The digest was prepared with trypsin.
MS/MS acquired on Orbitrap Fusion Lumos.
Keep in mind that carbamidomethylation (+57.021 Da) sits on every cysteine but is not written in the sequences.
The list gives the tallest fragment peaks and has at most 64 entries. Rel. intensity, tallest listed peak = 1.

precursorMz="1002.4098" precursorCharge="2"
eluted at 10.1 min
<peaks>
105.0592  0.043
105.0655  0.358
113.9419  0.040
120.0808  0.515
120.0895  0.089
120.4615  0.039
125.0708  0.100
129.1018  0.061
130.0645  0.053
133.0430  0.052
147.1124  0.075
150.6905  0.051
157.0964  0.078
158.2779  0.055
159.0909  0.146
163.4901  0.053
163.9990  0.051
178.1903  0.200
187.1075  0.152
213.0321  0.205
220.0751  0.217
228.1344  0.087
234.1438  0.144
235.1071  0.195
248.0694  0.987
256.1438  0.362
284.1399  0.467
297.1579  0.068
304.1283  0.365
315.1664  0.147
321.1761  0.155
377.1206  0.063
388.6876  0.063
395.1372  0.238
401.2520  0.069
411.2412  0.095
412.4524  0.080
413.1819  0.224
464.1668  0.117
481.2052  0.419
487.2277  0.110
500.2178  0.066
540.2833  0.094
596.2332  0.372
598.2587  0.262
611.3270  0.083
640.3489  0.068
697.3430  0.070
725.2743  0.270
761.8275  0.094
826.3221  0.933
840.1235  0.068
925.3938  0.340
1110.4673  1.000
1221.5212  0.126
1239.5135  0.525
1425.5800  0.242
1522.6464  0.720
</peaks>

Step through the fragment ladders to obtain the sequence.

The 2+ precursor ion, m/z 1002.4098, has neutral mass 2002.805 Da.

The y series is read from the C-terminus and starts from water plus a proton (19.018):
y1 147.1124: +128.0946 = K
y2 234.1438: +87.0314 = S
y3 321.1761: +87.0323 = S
y4 481.2052: +160.0291 = C(+57.02)
y5 596.2332: +115.0280 = D
y6 725.2743: +129.0411 = E
y7 826.3221: +101.0478 = T
y8 925.3938: +99.0717 = V
y10 1110.4673: +185.0735 = perhaps A + N, or G + Q (order unknown)
y11 1239.5135: +129.0462 = E
y12 1425.5800: +186.0665 = W
y13 1522.6464: +97.0664 = P
Last y ion to MH+: 481.17 = an unread stretch

b ions read from the N-terminal end; the starting point is a proton (1.007):
b2 248.0694: +247.0621 = perhaps C(+57.02) + S (order unknown)
b3 395.1372: +147.0678 = F

Across the two ladders, b 395.1372 to the complement of y 1522.6464: 87.04 = S

These singly charged ions give only part of the sequence: <247.0621>FSPWE<185.0735>VTEDCSSK.

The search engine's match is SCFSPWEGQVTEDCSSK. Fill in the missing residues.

Gap 247.0621 -> SC[Carbamidomethyl] (247.063)
Gap 185.0735 -> GQ (185.080)
The peptide's calculated mass is 2002.804 Da.

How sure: 99%
Interpreted peaks: y(1) 147.1124; y(2) 234.1438; y(3) 321.1761; y(4) 481.2052; y(5) 596.2332; y(6) 725.2743; y(7) 826.3221; y(8) 925.3938; y(10) 1110.4673; y(11) 1239.5135; y(12) 1425.5800; y(13) 1522.6464; y(13)++ 761.8275; b(2) 248.0694; b(3) 395.1372; y(1)-H2O 129.1018; a(2) 220.0751; QV internal 228.1344; FS internal 235.1071; PW-CO internal 256.1438; PW internal 284.1399; PWE internal 413.1819; PWEGQ internal 598.2587; immonium F 120.0808; immonium C(cam) 133.0430; immonium W 159.0909